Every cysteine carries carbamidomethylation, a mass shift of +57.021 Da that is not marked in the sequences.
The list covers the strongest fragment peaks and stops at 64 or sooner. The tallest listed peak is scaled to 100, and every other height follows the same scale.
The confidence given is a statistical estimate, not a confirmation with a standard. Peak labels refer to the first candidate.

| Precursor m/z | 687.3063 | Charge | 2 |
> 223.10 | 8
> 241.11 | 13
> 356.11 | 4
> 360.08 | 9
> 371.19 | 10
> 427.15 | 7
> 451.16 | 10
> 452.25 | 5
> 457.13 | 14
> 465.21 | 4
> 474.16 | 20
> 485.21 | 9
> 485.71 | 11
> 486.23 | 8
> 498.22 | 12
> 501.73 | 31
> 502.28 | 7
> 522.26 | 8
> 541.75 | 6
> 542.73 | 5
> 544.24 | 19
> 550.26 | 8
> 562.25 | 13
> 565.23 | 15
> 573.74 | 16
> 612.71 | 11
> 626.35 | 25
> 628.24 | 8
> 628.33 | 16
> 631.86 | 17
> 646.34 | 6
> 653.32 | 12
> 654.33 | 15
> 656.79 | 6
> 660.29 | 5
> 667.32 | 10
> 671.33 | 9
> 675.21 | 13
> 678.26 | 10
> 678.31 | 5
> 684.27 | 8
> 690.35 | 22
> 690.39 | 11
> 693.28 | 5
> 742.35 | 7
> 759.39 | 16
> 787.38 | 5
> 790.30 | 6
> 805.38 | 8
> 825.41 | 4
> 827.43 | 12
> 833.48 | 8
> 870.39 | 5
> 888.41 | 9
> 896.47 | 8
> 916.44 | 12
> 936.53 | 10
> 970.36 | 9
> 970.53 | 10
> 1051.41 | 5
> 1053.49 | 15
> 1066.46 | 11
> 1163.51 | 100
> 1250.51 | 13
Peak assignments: y4 = 522.26 | y6 +PA = 690.35 | y7 +D = 805.38 | y9 +NM[+15.9949] = 1066.46 | y10 +P = 1163.51 | b6 = 684.27 | y7-H2O = 787.38 | y10-NH3++ = 573.74 | parent-H2O++ = 678.31
Top candidate: [-17.0265]-QVPNM[+15.9949]DPAM[+15.9949]VEK
Probability correct: 90%
Competing matches: n/a
PTMs: cyclisation to pyroglutamate on the N-terminus, oxidation on M5 and oxidation on M9; Chemical formula: C57H92N14O21S2; Calculated mass: 1372.6003 Da; Matched intensity: 24%; Bonds covered: 5 of 11; Measured neutral mass: 1372.598 Da; Stretches of unproven order: Q1-V2, N4-M5, P7-A8, M9-K12

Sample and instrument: The proteins were cleaved with trypsin. Instrument for these spectra: timsTOF Pro.